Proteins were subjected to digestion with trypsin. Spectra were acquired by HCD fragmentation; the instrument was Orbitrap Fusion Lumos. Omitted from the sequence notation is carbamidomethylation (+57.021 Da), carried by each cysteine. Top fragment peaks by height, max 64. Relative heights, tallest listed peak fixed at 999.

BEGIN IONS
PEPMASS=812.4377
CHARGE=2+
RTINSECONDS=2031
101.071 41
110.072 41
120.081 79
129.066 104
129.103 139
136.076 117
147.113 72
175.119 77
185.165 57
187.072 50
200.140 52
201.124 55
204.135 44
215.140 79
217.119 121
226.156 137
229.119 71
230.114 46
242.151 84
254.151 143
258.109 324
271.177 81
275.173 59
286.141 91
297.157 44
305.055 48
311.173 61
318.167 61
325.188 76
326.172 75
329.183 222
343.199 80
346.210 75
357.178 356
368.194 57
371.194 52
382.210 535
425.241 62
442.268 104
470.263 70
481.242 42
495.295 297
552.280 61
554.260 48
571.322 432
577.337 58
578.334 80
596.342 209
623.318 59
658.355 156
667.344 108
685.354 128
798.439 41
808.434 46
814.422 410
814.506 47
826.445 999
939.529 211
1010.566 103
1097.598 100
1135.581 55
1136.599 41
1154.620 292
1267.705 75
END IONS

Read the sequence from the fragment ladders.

For the precursor at m/z 812.4377 in charge state 2+, the neutral mass is 1622.861 Da.

y-ion series, C-terminus onward, starting at 19.018 (water plus a proton):
y1 147.113: +128.095 = K
y2 204.135: +57.022 = G
y3 275.173: +71.038 = A
y4 346.210: +71.037 = A
y ion 571.322: +225.112 = possibly P + Q
y ion 658.355: +87.033 = S
y ion 826.445: +168.090 = possibly A + P
y ion 939.529: +113.084 = L/I
y ion 1010.566: +71.037 = A
y ion 1097.598: +87.032 = S
y ion 1154.620: +57.022 = G
y ion 1267.705: +113.085 = L/I
What remains between the final y ion and the whole peptide (MH+)? 356.16 = an unassigned stretch

The b-ion series, read from the N-terminus, with a start of 1.007 (one proton):
b ion 129.066: +128.059 = possibly Q, or A + G
b ion 258.109: +129.043 = E
b ion 357.178: +99.069 = V
b ion 470.263: +113.085 = L/I
b ion 685.354: +215.091 = possibly N + T, or Q + S
b ion 798.439: +113.085 = L/I

Combined: [gap 128.059]EVLGSAL[gap 168.090]S[gap 225.112]AAGK. These steps give only the mass of each gap. Any L could be I.

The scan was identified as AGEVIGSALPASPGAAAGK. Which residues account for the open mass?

128.059 = AG (calculated 128.059)
168.090 = PA (calculated 168.090)
225.112 = PGA (calculated 225.111)
Its calculated mass is 1622.863 Da, and the precursor gives 1622.861.

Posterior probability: 99%
Labelled peaks: 147.113 = y1, 204.135 = y2, 275.173 = y3, 346.210 = y4, 571.322 = y7, 658.355 = y8, 826.445 = y10, 939.529 = y11, 1010.566 = y12, 1097.598 = y13, 1154.620 = y14, 1267.705 = y15, 129.066 = b2, 258.109 = b3, 357.178 = b4, 470.263 = b5, 685.354 = b8, 798.439 = b9, 129.103 = y1-H2O, 329.183 = y4-NH3, 808.434 = y10-H2O, 667.344 = b8-H2O, 101.071 = a2, 230.114 = a3, 442.268 = a5, 187.072 = int. GE, 201.124 = int. EV-CO, 229.119 = int. EV, 286.141 = int. GEV, 297.157 = int. PGAA, 368.194 = int. PGAAA, 481.242 = int. PASPGA